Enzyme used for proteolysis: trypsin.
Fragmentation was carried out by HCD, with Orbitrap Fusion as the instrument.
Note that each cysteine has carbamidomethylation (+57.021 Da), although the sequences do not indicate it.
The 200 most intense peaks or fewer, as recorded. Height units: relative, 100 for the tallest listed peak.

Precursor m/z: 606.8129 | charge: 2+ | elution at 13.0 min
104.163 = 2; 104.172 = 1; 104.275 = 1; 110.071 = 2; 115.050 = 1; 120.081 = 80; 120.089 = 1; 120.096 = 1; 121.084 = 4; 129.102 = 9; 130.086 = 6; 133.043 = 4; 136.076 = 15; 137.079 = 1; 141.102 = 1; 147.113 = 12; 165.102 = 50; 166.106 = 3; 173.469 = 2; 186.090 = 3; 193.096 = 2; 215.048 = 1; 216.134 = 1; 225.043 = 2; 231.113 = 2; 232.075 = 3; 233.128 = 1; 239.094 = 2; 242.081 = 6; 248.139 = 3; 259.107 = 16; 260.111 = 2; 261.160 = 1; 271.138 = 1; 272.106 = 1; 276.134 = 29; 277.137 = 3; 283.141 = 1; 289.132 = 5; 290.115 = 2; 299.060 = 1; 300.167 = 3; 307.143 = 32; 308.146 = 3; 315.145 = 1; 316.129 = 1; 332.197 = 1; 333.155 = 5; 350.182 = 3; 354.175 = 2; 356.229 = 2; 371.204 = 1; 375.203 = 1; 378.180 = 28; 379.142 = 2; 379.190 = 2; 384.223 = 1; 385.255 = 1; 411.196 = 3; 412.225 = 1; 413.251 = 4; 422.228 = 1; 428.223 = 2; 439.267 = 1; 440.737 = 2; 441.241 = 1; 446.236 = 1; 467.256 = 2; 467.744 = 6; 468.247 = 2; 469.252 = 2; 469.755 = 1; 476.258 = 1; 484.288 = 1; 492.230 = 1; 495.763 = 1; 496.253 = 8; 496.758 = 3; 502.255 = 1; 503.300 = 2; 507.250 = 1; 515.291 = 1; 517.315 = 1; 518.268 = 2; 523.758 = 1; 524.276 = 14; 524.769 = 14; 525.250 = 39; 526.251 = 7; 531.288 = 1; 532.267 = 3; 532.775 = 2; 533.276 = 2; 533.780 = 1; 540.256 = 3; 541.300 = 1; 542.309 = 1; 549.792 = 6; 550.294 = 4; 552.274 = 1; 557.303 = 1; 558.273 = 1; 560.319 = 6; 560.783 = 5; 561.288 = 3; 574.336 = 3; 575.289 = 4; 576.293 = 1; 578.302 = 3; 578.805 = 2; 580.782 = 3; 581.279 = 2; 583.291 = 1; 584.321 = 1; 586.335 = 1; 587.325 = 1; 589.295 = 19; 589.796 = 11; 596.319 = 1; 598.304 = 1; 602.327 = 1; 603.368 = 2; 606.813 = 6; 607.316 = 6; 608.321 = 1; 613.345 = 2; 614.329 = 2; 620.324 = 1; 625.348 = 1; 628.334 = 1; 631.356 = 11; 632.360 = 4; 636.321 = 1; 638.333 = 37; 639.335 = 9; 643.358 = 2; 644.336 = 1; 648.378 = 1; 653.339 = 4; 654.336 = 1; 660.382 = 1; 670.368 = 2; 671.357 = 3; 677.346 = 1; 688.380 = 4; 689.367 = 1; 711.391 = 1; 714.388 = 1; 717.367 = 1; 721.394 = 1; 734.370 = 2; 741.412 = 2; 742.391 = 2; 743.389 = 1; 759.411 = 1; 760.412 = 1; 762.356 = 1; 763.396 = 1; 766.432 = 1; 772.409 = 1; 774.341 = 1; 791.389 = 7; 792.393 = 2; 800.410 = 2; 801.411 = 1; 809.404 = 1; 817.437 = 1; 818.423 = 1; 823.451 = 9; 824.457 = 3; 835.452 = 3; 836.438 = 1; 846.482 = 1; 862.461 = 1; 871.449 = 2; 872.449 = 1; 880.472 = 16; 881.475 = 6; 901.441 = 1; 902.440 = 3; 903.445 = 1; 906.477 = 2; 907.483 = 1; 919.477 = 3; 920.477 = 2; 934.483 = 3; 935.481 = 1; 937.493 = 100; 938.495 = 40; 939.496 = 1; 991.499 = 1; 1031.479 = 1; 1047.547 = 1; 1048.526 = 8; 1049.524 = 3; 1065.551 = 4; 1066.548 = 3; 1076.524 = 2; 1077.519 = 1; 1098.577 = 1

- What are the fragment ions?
  147.11 is y1; 307.14 is y2; 378.18 is y3; 525.25 is y4; 638.33 is y5; 880.47 is y6; 440.74 is y6(2+); 937.49 is y7; 469.25 is y7(2+); 1065.55 is y8; 276.13 is b2; 333.16 is b3; 575.29 is b4; 688.38 is b5; 835.45 is b6; 906.48 is b7; 129.10 is y1-H2O; 130.09 is y1-NH3; 289.13 is y2-H2O; 290.12 is y2-NH3; 1048.53 is y8-NH3; 524.77 is y8-NH3(2+); 259.11 is b2-NH3; 315.15 is b3-H2O; 316.13 is b3-NH3; 558.27 is b4-NH3; 670.37 is b5-H2O; 671.36 is b5-NH3; 817.44 is b6-H2O; 818.42 is b6-NH3; 248.14 is a2; 660.38 is a5; 598.30 is prec-NH3(2+); 606.81 is prec(2+); 232.08 is AC internal; 261.16 is LF internal; 300.17 is GK[GG] internal; 332.20 is LFA internal; 356.23 is K[GG]L internal; 379.14 is FAC internal; 413.25 is GK[GG]L internal; 428.22 is QGK[GG] internal; 492.23 is LFAC internal; 503.30 is K[GG]LF internal; 560.32 is GK[GG]LF internal; 574.34 is K[GG]LFA internal; 120.08 is imm F; 133.04 is imm C(cam); 121.08 is imm F M+1; 260.11 is b2-NH3 M+1; 277.14 is b2 M+1; 308.15 is y2 M+1; 441.24 is y6(2+) M+1; 469.76 is y7(2+) M+1; 526.25 is y4 M+1; 576.29 is b4 M+1; 607.32 is prec(2+) M+1; 639.34 is y5 M+1; 881.48 is y6 M+1; 907.48 is b7 M+1; 938.50 is y7 M+1; 939.50 is y7 M+2; 1049.52 is y8-NH3 M+1; 1066.55 is y8 M+1

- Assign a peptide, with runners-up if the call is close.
  FQGK[GG]LFACK
Chance of being right: 0.99

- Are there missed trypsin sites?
  Zero missed sites.

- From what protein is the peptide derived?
  Homogentisate 1,2-dioxygenase (Hgd, O09173), residues 249 to 257.

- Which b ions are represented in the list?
  b2, b3, b4, b5, b6 and b7.

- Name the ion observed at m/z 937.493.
  m/z 937.493 corresponds to y7, i.e. the last 7 residues (GKLFACK), charge 1+.